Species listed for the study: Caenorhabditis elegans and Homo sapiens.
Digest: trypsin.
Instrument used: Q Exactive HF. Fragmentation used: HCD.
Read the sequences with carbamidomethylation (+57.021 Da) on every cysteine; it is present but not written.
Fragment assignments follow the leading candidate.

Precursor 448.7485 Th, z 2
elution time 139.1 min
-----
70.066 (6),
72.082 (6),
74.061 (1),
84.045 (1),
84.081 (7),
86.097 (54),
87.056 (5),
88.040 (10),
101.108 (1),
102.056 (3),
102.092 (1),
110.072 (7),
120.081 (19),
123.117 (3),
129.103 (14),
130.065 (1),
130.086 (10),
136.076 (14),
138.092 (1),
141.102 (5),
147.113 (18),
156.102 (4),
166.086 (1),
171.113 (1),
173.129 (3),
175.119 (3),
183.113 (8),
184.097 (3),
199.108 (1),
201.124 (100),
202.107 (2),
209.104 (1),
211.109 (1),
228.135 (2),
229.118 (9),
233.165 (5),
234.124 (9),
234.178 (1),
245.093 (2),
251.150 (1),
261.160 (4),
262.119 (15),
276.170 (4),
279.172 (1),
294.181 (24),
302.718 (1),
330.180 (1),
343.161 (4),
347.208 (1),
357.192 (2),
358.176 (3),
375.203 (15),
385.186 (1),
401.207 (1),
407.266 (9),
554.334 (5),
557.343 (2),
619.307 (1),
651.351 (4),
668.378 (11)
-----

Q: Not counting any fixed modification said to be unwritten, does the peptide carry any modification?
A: No, there is none to report.

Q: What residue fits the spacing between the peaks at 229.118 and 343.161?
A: With a residue mass of 114.043, asparagine (N) matches the gap of 114.043.

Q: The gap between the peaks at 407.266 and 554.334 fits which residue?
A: A difference of 147.068 is observed; it matches phenylalanine (F), residue mass 147.068.

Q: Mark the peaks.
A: a2+ (201.124) | imm L/I (86.097) | y2+ (294.181) | imm F (120.081) | y1+ (147.113) | internal-LNF (375.203) | internal-NF (262.119) | y1-H2O+ (129.103) | y5+ (668.378) | y1-NH3+ (130.086) | a1+ (88.040) | b2+ (229.118) | y3+ (407.266) | internal-NF-CO (234.124) | imm K-NH3 (84.081) | imm N (87.056) | y4+ (554.334) | internal-FL-CO (233.165) | b3+ (343.161) | y5-NH3+ (651.351) | internal-FL (261.160) | y2-H2O+ (276.170) | internal-LN (228.135) | imm K (101.108) | b2-H2O+ (211.109)

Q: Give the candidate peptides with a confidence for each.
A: DLNFLFK [0.98]

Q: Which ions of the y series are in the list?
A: y1, y2, y3, y4 and y5.

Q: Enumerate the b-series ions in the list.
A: b2 and b3.

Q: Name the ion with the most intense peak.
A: m/z 201.124: a2+, the first 2 residues (DL), charge 1+, minus CO.